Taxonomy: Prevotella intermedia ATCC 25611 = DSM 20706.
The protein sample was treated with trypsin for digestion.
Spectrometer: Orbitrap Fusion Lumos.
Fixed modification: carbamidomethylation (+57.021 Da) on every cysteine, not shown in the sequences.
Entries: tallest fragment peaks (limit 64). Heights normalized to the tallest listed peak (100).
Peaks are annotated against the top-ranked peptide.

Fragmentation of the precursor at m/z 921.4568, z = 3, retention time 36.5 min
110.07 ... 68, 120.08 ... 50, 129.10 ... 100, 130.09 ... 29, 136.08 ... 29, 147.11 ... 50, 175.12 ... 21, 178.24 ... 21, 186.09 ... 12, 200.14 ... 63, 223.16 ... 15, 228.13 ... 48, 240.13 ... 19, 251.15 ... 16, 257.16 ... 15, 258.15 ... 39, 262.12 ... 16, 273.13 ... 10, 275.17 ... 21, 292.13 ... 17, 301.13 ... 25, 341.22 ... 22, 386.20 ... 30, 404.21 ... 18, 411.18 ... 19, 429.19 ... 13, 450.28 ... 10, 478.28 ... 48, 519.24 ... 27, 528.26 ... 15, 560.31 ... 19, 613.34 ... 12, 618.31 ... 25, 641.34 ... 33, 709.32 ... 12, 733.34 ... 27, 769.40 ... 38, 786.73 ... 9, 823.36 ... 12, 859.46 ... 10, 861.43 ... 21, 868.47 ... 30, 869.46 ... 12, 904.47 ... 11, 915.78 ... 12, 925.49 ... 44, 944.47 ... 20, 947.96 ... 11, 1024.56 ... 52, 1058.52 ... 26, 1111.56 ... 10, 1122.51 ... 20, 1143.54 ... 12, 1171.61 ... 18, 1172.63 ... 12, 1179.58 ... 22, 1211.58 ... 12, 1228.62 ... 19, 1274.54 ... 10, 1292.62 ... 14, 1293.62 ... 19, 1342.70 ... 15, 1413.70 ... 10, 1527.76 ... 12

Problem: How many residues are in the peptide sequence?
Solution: 24 amino acid residues.

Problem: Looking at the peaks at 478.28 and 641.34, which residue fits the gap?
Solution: The two peaks differ by 163.06; this matches tyrosine (Y), residue mass 163.06.

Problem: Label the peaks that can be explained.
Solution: 110.07 imm H, 120.08 imm F, 129.10 y1-18, 130.09 y1-17, 136.08 imm Y, 147.11 y1, 186.09 internal GQ, 200.14 a2, 223.16 internal LH-28, 228.13 b2, 251.15 internal LH, 257.16 y2-18, 258.15 y2-17, 262.12 internal FN, 273.13 internal HY-28, 275.17 y2, 292.13 internal YQ, 301.13 internal HY, 341.22 b3, 386.20 y3-18, 404.21 y3, 429.19 internal HYQ, 450.28 a4, 478.28 b4, 519.24 y4, 528.26 internal HYQV, 613.34 a5, 618.31 y5, 641.34 b5, 733.34 y6, 769.40 b6, 861.43 y7, 868.47 b7, 915.78 parent-17^3+, 925.49 b8, 944.47 y8-64, 947.96 y17^2+, 1024.56 b9, 1058.52 y9-64, 1122.51 y9, 1179.58 y21-64^2+, 1211.58 y21^2+, 1228.62 y11-64, 1292.62 y11, 1293.62 y11 isotope, 1342.70 b12, 1413.70 y13-64

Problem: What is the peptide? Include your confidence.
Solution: NLLHYQVGVFNGQGINM(+15.99)KDVDEQK (near certain, 99%)

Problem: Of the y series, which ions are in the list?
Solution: y1, y2, y3, y4, y5, y6, y7, y9, y11, y17 and y21.

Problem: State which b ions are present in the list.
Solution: b2, b3, b4, b5, b6, b7, b8, b9 and b12.